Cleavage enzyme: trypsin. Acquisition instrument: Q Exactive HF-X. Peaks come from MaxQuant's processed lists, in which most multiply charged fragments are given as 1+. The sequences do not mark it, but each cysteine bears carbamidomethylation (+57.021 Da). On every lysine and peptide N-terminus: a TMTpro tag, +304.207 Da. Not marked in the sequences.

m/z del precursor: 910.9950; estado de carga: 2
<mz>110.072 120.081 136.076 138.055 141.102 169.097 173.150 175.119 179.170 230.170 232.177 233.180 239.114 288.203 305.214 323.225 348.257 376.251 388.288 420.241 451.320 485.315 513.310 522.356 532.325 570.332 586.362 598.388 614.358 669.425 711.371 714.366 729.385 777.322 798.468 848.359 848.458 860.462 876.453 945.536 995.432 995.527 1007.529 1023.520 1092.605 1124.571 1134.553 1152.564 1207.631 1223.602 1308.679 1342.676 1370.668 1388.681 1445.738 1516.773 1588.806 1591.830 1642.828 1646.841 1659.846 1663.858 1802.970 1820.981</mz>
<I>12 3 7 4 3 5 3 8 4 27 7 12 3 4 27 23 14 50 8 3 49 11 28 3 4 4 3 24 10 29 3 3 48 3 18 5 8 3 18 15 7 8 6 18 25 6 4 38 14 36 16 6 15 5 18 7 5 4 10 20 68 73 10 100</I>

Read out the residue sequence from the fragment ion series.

The neutral mass is 1819.975 Da for the 2+ precursor at m/z 910.9950.

y series, C-terminal end first, starting from the mass of water plus a proton (19.018):
y1 451.320: +432.302 = K(+304.21)
y2 598.388: +147.068 = F
y3 669.425: +71.037 = A
y4 798.468: +129.043 = E
y5 945.536: +147.068 = F
y6 1092.605: +147.069 = F
y7 1207.631: +115.026 = D
y8 1308.679: +101.048 = T
y9 1445.738: +137.059 = H
Whole peptide (MH+) minus the last y ion: 375.24 = A with the terminal +304.21

The b-ion series, read from the N-terminus, with a start of 1.007 (one proton):
b1 376.251: +375.244 = A with the terminal +304.21
b2 513.310: +137.059 = H
b3 614.358: +101.048 = T
b4 729.385: +115.027 = D
b5 876.453: +147.068 = F
b6 1023.520: +147.067 = F
b7 1152.564: +129.044 = E
b8 1223.602: +71.038 = A
b9 1370.668: +147.066 = F
From the final b ion to the whole peptide (MH+ minus water): 432.30 = K(+304.21)

The peptide assignment is AHTDFFEAFK, for which the calculated mass is 1819.975 Da.

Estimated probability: 99%
Fragment ions:
110.07,H immonium
120.08,F immonium
239.11,internal HT
305.21,cleaved tag
348.26,a1+
376.25,b1+
451.32,y1+
485.32,a2+
513.31,b2+
586.36,a3+
598.39,y2+
614.36,b3+
669.43,y3+
711.37,b4-H2O+
714.37,y9-H2O++
729.39,b4+
798.47,y4+
848.46,a5+
876.45,b5+
945.54,y5+
995.53,a6+
1023.52,b6+
1092.61,y6+
1124.57,a7+
1134.55,b7-H2O+
1152.56,b7+
1207.63,y7+
1223.60,b8+
1308.68,y8+
1342.68,a9+
1370.67,b9+
1445.74,y9+
1820.98,precursor+